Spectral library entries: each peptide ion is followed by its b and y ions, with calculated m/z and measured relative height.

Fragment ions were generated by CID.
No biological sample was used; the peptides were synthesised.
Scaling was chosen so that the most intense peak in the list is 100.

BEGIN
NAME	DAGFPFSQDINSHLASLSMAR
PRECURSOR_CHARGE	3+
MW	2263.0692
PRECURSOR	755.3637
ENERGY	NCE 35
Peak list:
937.46 <100> "y17(2+)"
391.16 <12> "b4"
815.40 <8> "y15(2+)"
244.09 <6> "b3"
1039.51 <6> "y19(2+)"
888.94 <2> "y16(2+)"
1011.00 <2> "y18(2+)"
END

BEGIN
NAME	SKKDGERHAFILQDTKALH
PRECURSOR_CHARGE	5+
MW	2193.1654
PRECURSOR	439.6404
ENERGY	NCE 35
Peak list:
542.62 <100> "b14(3+)"
285.17 <71> "y5(2+)"
519.80 <30> "y9(2+)"
635.34 <27> "b11(2+)"
423.89 <26> "b11(3+)"
463.26 <25> "y8(2+)"
578.80 <25> "b10(2+)"
505.26 <19> "b9(2+)"
340.20 <15> "y3"
469.74 <14> "b8(2+)"
691.88 <12> "b12(2+)"
504.28 <11> "b13(3+)"
386.20 <10> "b10(3+)"
461.59 <9> "b12(3+)"
156.08 <7> "y1"
419.57 <6> "y11(3+)"
684.37 <6> "y6"
337.18 <5> "b9(3+)"
459.26 <5> "b4"
468.29 <5> "y4"
642.68 <5> "b17(3+)"
406.72 <4> "y7(2+)"
593.33 <4> "y10(2+)"
230.13 <3> "b4(2+)"
346.87 <3> "y9(3+)"
465.26 <3> "y12(3+)"
516.28 <3> "b5"
517.29 <3> "y13(3+)"
569.34 <3> "y5"
755.91 <3> "b13(2+)"
216.13 <2> "b2"
234.65 <2> "y4(2+)"
313.50 <2> "b8(3+)"
342.69 <2> "y6(2+)"
395.89 <2> "y10(3+)"
560.31 <2> "y14(3+)"
576.30 <2> "b15(3+)"
617.66 <2> "y16(3+)"
628.85 <2> "y11(2+)"
267.81 <1> "b7(3+)"
269.16 <1> "y2"
697.38 <1> "y12(2+)"
812.43 <1> "y7"
813.42 <1> "b14(2+)"
END

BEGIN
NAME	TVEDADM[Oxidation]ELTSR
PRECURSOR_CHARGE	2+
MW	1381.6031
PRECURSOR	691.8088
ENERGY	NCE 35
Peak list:
591.75 <100> "y10(2+)"
1182.49 <75> "y10"
363.20 <61> "y3"
1053.45 <58> "y9"
867.39 <38> "y7"
1020.42 <27> "b9"
938.42 <25> "y8"
476.28 <20> "y4"
605.33 <20> "y5"
752.36 <18> "y6"
262.15 <17> "y2"
1121.47 <15> "b10"
445.19 <10> "b4"
330.17 <9> "b3"
631.26 <8> "b6"
907.33 <8> "b8"
516.23 <6> "b5"
641.28 <5> "y11(2+)"
778.29 <5> "b7"
1208.50 <5> "b11"
201.12 <4> "b2"
469.72 <3> "y8(2+)"
434.20 <2> "y7(2+)"
527.23 <2> "y9(2+)"
END

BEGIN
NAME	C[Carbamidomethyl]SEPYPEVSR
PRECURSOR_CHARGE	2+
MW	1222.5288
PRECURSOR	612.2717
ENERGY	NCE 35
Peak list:
847.43 <100> "y7"
377.11 <39> "b3"
587.31 <29> "y5"
637.23 <11> "b5"
976.47 <11> "y8"
248.07 <10> "b2"
962.39 <7> "b8"
262.15 <6> "y2"
424.22 <5> "y7(2+)"
488.74 <4> "y8(2+)"
361.22 <3> "y3"
750.38 <3> "y6"
490.26 <2> "y4"
863.32 <2> "b7"
294.16 <1> "y5(2+)"
375.69 <1> "y6(2+)"
474.17 <1> "b4"
1049.42 <1> "b9"
1063.51 <1> "y9"
END

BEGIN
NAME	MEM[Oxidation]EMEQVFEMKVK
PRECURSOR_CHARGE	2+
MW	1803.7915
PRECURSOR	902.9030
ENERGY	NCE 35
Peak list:
781.43 <100> "y6"
1137.60 <79> "y9"
880.50 <74> "y7"
772.86 <63> "y12(2+)"
1008.55 <54> "y8"
1268.64 <44> "y10"
505.32 <40> "y4"
634.36 <39> "y5"
797.25 <32> "b6"
1024.38 <28> "b8"
1300.49 <25> "b10"
408.13 <21> "b3"
1397.68 <21> "y11"
374.28 <19> "y3"
537.17 <19> "b4"
829.85 <18> "b13(2+)"
1171.45 <18> "b9"
1658.69 <18> "b13"
668.21 <16> "b5"
837.38 <14> "y13(2+)"
925.31 <12> "b7"
699.34 <11> "y11(2+)"
780.32 <11> "b12(2+)"
1431.53 <11> "b11"
261.09 <7> "b2"
569.30 <5> "y9(2+)"
1544.72 <5> "y12"
1559.62 <5> "b12"
504.78 <4> "y8(2+)"
440.75 <2> "y7(2+)"
END

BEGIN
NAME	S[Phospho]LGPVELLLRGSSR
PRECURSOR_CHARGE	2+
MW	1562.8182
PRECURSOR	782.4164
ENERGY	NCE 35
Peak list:
698.92 <100> "y13(2+)"
642.38 <60> "y12(2+)"
613.86 <13> "y11(2+)"
515.80 <5> "y9(2+)"
451.28 <4> "y8(2+)"
565.34 <4> "y10(2+)"
901.56 <4> "y8"
406.20 <3> "y4"
562.31 <2> "y5"
675.39 <2> "y6"
1158.63 <1> "b10"
1302.68 <1> "b12"
END

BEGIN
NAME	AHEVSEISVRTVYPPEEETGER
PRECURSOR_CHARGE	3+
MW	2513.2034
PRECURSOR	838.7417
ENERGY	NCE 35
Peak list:
1153.56 <100> "y20(2+)"
1089.04 <47> "y19(2+)"
736.38 <45> "b13(2+)"
1043.46 <33> "y9"
654.85 <32> "b12(2+)"
522.24 <30> "y9(2+)"
1039.51 <30> "y18(2+)"
1206.53 <29> "y10"
1170.55 <20> "b21(2+)"
781.88 <17> "y13(2+)"
766.37 <15> "b7"
784.91 <15> "b14(2+)"
931.47 <15> "y16(2+)"
946.41 <13> "y8"
995.99 <13> "y17(2+)"
605.31 <12> "b11(2+)"
1471.75 <12> "b13"
874.93 <10> "y15(2+)"
603.77 <9> "y10(2+)"
831.41 <9> "y14(2+)"
1077.52 <9> "b19(2+)"
338.15 <7> "b3"
554.79 <6> "b10(2+)"
591.27 <6> "y5"
720.32 <6> "y6"
462.23 <5> "y4"
853.41 <5> "b8"
897.95 <5> "b16(2+)"
962.48 <5> "b17(2+)"
1027.00 <5> "b18(2+)"
1106.03 <5> "b20(2+)"
1305.60 <5> "y11"
473.71 <4> "y8(2+)"
524.25 <4> "b5"
653.29 <4> "b6"
703.83 <4> "y12(2+)"
849.36 <4> "y7"
1108.57 <4> "b10"
1308.69 <4> "b12"
437.21 <3> "b4"
952.47 <3> "b9"
1209.62 <3> "b11"
1406.64 <3> "y12"
262.63 <2> "b5(2+)"
361.18 <2> "y3"
476.74 <2> "b9(2+)"
END

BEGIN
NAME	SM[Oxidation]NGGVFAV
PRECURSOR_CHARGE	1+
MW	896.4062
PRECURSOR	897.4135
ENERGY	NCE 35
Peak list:
780.33 <100> "b8"
709.30 <58> "b7"
562.23 <43> "b6"
663.35 <27> "y7"
463.16 <12> "b5"
549.30 <6> "y6"
435.26 <5> "y4"
336.19 <4> "y3"
406.14 <4> "b4"
349.12 <2> "b3"
492.28 <2> "y5"
END

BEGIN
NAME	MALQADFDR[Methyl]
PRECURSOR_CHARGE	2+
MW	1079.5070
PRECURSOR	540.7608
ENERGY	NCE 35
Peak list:
637.29 <100> "y5"
439.72 <84> "y7(2+)"
765.35 <65> "y6"
566.26 <46> "y4"
316.17 <32> "b3"
878.44 <32> "y7"
444.23 <26> "b4"
203.08 <23> "b2"
515.26 <17> "b5"
451.23 <14> "y3"
949.47 <10> "y8"
475.24 <6> "y8(2+)"
630.29 <6> "b6"
304.16 <5> "y2"
383.18 <5> "y6(2+)"
189.13 <4> "y1"
892.39 <4> "b8"
777.36 <2> "b7"
END

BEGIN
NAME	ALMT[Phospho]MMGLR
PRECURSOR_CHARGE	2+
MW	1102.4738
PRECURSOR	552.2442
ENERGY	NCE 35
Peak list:
460.18 <100> "y7(2+)"
345.22 <95> "y3"
476.26 <82> "y4"
919.36 <70> "y7"
788.32 <42> "y6"
516.73 <31> "y8(2+)"
607.31 <30> "y5"
628.22 <26> "b5"
759.26 <25> "b6"
288.20 <23> "y2"
175.12 <20> "y1"
185.13 <16> "b2"
316.17 <7> "b3"
929.37 <6> "b8"
304.16 <4> "y5(2+)"
238.64 <2> "y4(2+)"
497.18 <2> "b4"
END

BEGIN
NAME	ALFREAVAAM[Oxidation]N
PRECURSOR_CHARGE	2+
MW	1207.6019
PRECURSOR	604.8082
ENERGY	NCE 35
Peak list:
787.45 <100> "b7"
929.52 <65> "b9"
422.17 <59> "y4"
858.48 <51> "b8"
538.78 <48> "b10(2+)"
280.10 <33> "y2"
351.13 <27> "y3"
688.38 <24> "b6"
521.24 <17> "y5"
569.29 <15> "y10(2+)"
512.75 <14> "y9(2+)"
1076.56 <9> "b10"
465.26 <8> "b9(2+)"
488.30 <8> "b4"
592.28 <4> "y6"
877.42 <4> "y8"
1024.49 <4> "y9"
332.20 <3> "b3"
429.75 <3> "b8(2+)"
617.34 <3> "b5"
721.32 <3> "y7"
344.69 <2> "b6(2+)"
439.21 <2> "y8(2+)"
185.13 <1> "b2"
END

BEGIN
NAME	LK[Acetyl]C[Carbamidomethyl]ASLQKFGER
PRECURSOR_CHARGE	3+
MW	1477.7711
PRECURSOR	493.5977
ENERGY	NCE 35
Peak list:
598.30 <100> "y10(2+)"
683.35 <21> "y11(2+)"
284.20 <10> "b2"
508.25 <8> "y4"
518.28 <7> "y9(2+)"
482.76 <4> "y8(2+)"
636.35 <4> "y5"
361.18 <3> "y3"
318.68 <2> "y5(2+)"
444.23 <2> "b3"
559.80 <1> "b9(2+)"
602.30 <1> "b5"
715.38 <1> "b6"
764.40 <1> "y6"
843.44 <1> "b7"
END